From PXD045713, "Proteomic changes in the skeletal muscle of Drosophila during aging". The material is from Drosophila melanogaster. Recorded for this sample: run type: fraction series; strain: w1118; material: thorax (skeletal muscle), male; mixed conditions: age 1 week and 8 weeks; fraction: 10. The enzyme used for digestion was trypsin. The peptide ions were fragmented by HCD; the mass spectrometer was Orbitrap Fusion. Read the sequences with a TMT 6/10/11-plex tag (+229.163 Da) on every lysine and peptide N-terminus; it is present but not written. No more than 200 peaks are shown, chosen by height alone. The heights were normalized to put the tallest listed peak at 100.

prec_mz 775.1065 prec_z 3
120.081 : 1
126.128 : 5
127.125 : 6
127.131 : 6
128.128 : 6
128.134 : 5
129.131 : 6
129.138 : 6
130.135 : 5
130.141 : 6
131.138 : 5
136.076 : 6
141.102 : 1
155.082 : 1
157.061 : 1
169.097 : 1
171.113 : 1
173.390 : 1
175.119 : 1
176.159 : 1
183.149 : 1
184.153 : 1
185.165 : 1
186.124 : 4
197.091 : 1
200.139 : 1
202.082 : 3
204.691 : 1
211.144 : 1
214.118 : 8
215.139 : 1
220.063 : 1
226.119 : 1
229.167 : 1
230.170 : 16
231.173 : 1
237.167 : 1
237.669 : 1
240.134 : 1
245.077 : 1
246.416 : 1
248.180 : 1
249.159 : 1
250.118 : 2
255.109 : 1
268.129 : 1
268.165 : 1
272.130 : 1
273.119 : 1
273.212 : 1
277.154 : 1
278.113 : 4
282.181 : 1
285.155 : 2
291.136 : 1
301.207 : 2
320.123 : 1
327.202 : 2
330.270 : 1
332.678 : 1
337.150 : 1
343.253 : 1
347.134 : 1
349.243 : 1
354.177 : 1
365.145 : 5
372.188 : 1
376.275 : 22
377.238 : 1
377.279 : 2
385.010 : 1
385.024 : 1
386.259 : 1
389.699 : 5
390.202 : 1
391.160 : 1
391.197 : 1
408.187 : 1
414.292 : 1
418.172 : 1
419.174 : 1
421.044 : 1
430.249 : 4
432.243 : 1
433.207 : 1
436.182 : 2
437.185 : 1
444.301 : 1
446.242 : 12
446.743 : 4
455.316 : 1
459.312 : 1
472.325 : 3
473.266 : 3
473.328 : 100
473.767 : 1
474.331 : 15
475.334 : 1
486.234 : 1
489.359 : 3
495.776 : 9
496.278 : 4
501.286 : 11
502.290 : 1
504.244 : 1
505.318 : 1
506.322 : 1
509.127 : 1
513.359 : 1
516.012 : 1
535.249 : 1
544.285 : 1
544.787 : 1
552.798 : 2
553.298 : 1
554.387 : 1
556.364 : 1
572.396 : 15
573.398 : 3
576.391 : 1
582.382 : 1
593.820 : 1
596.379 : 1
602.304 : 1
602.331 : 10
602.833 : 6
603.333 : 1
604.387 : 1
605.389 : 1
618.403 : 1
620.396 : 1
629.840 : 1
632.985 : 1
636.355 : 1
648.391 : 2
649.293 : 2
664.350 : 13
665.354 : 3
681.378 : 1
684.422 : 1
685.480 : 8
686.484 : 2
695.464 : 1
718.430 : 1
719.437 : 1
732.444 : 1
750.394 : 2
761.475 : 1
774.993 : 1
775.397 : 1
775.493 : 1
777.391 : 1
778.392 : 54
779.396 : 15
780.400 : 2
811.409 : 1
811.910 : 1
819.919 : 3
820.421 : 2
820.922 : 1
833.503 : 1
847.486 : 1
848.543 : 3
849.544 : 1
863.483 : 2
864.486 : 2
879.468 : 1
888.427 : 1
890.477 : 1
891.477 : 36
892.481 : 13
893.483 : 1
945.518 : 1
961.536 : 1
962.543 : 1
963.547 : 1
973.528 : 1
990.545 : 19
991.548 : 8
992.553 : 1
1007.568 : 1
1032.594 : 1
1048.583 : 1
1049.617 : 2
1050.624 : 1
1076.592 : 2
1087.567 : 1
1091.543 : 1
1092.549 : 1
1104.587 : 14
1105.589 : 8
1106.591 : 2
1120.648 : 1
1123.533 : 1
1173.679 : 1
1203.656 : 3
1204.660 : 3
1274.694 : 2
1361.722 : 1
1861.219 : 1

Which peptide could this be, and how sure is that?
* AEAYNLVNVASNYLVPK, probability 99%

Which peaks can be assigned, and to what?
y2: 473.328
b5: 778.392
b6: 891.477
y1: 376.275
b7: 990.545
whole tag: 230.170
y2 isotope: 474.331
b5 isotope: 779.396
y3: 572.396
b8: 1104.587
b4: 664.350
b6 isotope: 892.481
b3: 501.286
b7 isotope: 991.548
y4: 685.480
VN internal: 214.118
b8 isotope: 1105.589
tag reporter: 129.138
tag reporter: 129.131
imm. Y: 136.076
tag reporter: 127.131
tag reporter: 128.128
tag reporter: 127.125
tag reporter: 130.141
tag reporter: 131.138
tag reporter: 128.134
SNY internal: 365.145
tag reporter: 126.128
tag reporter: 130.135
YN internal: 278.113
b2: 430.249
VN-CO internal: 186.124
b9: 1203.656
b4 isotope: 665.354
SN internal: 202.082
y3 isotope: 573.398
y5: 848.543
b9 isotope: 1204.660
y1 isotope: 377.279
ASNY internal: 436.182
a6: 863.483
a5: 750.394
b5 2nd isotope: 780.400
y4 isotope: 686.484
NLV internal: 327.202
y7: 1049.617
b10: 1274.694
YN-CO internal: 250.118
NVA internal: 285.155
a6 isotope: 864.486
a8: 1076.592
b1: 301.207
b8 2nd isotope: 1106.591
b7 2nd isotope: 992.553
y3-H2O: 554.387
ASN internal: 273.119
YNL internal: 391.197
b3 isotope: 502.290
b6 2nd isotope: 893.483
NVAS internal: 372.188
a4: 636.355
y7 isotope: 1050.624
a7: 962.543
YL-CO internal: 249.159
YL internal: 277.154
a1: 273.212
a7 isotope: 963.547
b8-NH3: 1087.567
y8: 1120.648
y2 2nd isotope: 475.334
y7-NH3: 1032.594
b11: 1361.722
whole tag isotope: 231.173
VA internal: 171.113
y2++: 237.167
y5 isotope: 849.544
SNY-H2O internal: 347.134
ASN-H2O internal: 255.109
ASNY internal isotope: 437.185
y2-H2O: 455.316

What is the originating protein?
DNA-directed RNA polymerase I subunit RPA1 (RpI1, P91875), residues 583 to 599.

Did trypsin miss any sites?
No missed sites.

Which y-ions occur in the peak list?
y1, y2, y3, y4, y5, y7 and y8.

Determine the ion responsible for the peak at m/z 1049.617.
m/z: 1049.617 | Ion: y7 | Description: the last 7 residues (SNYLVPK), charge 1+